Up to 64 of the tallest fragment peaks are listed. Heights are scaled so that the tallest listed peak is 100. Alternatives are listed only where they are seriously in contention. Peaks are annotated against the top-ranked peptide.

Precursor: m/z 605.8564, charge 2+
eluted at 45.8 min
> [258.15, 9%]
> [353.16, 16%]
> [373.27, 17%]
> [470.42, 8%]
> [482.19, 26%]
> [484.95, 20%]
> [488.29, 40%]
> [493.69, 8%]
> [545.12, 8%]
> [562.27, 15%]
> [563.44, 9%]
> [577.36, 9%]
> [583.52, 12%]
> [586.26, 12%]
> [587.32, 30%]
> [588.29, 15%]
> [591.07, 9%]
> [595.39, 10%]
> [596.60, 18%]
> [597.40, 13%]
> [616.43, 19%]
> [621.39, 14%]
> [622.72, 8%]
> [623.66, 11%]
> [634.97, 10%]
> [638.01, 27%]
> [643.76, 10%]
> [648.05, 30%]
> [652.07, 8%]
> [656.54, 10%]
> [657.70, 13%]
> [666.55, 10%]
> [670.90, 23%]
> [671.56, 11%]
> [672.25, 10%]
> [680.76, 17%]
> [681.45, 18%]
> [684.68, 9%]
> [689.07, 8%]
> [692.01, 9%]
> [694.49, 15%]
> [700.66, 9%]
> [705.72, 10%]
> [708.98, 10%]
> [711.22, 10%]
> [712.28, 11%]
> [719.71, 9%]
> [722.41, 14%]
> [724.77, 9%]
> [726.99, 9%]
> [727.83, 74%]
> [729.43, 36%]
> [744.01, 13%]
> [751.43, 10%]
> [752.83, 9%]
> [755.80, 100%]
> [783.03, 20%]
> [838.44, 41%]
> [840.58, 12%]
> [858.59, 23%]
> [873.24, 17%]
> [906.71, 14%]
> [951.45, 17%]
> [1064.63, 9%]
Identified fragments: b7 = 838.44; y4 = 488.29; y6 = 729.43; b4 = 482.19; y7 = 858.59; y5 = 616.43; b8 = 951.45; y3 = 373.27; b3 = 353.16; b5 = 595.39; b9 = 1064.63; b5-H2O = 577.36; y8^2 = 493.69
Sequence: [Gln->pyro-Glu]-QIQELKDLLK
P(correct): 99%
Mods: cyclisation to pyroglutamate on the N-terminus | Mass error: +1.1 ppm | Protein: Chaperone protein DnaK (dnaK, Q4AAR4) | Location: 540-549 | Species: Mesomycoplasma hyopneumoniae | Residues the ladder does not order: Q1-I2

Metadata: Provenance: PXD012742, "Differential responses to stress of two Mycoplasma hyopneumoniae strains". The study covers Mesomycoplasma hyopneumoniae J and Mesomycoplasma hyopneumoniae 7448. For digestion, trypsin was used. The instrument in this experiment was LTQ Orbitrap Elite; ions were fragmented by CID. Fragments were measured at unit resolution, so match them within 0.5 m/z.